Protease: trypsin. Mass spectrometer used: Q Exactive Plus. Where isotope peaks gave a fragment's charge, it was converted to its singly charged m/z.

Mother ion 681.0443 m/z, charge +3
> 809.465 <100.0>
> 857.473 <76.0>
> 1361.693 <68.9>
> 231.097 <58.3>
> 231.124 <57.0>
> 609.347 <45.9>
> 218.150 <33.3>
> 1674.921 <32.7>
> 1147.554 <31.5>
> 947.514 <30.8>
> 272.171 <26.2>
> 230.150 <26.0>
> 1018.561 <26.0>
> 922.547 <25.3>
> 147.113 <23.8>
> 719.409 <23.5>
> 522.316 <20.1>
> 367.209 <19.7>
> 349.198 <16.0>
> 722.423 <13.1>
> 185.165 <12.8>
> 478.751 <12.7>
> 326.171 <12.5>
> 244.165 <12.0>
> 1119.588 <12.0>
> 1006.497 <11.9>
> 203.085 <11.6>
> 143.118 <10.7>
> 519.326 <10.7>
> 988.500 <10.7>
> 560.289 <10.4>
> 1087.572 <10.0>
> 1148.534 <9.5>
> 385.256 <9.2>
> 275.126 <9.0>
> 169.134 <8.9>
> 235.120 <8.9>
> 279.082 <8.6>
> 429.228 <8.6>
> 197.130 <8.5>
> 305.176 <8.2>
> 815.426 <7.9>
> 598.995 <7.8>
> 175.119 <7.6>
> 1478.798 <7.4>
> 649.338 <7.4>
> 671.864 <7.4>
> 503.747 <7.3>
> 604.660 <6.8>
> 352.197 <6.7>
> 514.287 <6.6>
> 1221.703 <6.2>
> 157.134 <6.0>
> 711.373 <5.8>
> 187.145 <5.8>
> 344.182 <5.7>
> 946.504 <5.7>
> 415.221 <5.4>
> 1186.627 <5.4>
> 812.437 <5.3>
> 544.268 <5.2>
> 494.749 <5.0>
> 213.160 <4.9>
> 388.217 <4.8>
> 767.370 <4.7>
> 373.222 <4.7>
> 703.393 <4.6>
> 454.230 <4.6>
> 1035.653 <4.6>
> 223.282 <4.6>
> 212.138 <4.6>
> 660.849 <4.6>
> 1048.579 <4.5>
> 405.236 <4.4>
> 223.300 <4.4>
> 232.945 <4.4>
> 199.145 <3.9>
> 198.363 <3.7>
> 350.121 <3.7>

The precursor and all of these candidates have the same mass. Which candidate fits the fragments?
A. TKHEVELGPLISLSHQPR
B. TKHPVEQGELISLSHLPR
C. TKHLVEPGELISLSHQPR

Answer: B
Looking at matched b and y ions, we get 6 for A, 18 for B and 6 for C.

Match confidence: almost certain, 99%
Interpreted peaks: {"175.12": "y1", "212.14": "b2-H2O", "230.15": "b2", "272.17": "y2", "305.18": "y5 2+", "326.17": "int. PVE", "349.20": "b3-H2O", "367.21": "b3", "385.26": "y3", "405.24": "y7 2+", "454.23": "int. PVEQ", "494.75": "b9-H2O 2+", "503.75": "b9 2+", "522.32": "y4", "560.29": "b10 2+", "604.66": "y16 3+", "609.35": "y5", "809.47": "y7", "922.55": "y8", "1006.50": "b9", "1119.59": "b10", "1221.70": "y11", "1478.80": "y13", "1674.92": "y15"}